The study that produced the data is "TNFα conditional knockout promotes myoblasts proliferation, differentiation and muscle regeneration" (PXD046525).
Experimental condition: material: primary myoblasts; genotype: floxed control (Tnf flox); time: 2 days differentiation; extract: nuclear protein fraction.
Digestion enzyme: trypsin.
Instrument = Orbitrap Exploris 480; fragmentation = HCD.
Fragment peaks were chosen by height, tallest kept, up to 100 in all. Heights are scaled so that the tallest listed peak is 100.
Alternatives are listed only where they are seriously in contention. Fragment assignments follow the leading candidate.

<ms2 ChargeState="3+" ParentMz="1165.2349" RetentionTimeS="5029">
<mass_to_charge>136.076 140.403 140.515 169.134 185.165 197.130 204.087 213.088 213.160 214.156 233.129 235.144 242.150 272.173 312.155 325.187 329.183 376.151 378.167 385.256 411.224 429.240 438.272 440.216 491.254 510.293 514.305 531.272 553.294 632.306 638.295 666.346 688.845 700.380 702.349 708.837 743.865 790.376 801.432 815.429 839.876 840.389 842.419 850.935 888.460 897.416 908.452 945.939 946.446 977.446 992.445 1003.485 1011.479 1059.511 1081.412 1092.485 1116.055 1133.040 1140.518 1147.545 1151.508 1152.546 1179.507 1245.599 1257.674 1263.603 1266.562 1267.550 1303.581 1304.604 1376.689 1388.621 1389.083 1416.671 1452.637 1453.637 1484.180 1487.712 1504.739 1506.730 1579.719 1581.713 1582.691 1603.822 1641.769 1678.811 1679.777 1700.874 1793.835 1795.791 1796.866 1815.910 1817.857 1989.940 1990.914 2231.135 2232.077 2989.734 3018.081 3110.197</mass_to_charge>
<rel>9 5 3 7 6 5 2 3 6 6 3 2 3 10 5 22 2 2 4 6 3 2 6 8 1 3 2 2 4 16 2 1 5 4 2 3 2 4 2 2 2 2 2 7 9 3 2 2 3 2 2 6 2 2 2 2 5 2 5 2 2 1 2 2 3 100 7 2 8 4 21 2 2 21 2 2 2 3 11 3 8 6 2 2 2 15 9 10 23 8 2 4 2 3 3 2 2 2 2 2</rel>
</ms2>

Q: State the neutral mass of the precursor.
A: 3492.683 Da, obtained as 3 × (m/z − 1.00728).

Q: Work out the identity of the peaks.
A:
m/z 272.173: y2
m/z 385.256: y3
m/z 514.305: y4
m/z 700.380: y5
m/z 801.432: y6
m/z 888.460: y7
m/z 1003.485: y8
m/z 1263.603: y10
m/z 632.306: y10++
m/z 1376.689: y11
m/z 688.845: y11++
m/z 1504.739: y12
m/z 1603.822: y13
m/z 1700.874: y14
m/z 850.935: y14++
m/z 1815.910: y15
m/z 908.452: y15++
m/z 213.160: b2
m/z 429.240: b4
m/z 1011.479: b10
m/z 1140.518: b11
m/z 1303.581: b12
m/z 1416.671: b13
m/z 708.837: b13++
m/z 1579.719: b14
m/z 790.376: b14++
m/z 1678.811: b15
m/z 1793.835: b16
m/z 897.416: b16++
m/z 945.939: b17++
m/z 1989.940: b18
m/z 1059.511: b19++
m/z 1116.055: b20++
m/z 1245.599: y10-H2O
m/z 1487.712: y12-NH3
m/z 743.865: y12-H2O++
m/z 842.419: y14-NH3++
m/z 411.224: b4-H2O
m/z 510.293: b5-H2O
m/z 185.165: a2
m/z 169.134: internal PV-CO
m/z 197.130: internal PV
m/z 213.088: internal DP
m/z 214.156: internal QL-CO
m/z 242.150: internal QL
m/z 312.155: internal VDP
m/z 325.187: internal PVQ
m/z 376.151: internal PYD
m/z 378.167: internal YVD
m/z 438.272: internal PVQL
m/z 440.216: internal DPVQ
m/z 491.254: internal IYVD
m/z 136.076: imm(Y)
m/z 946.446: b17++ isotope

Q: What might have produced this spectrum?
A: VIESVSSDGHEYIYVDPVQLPYDSTWELPR
Confidence in the match: 0.99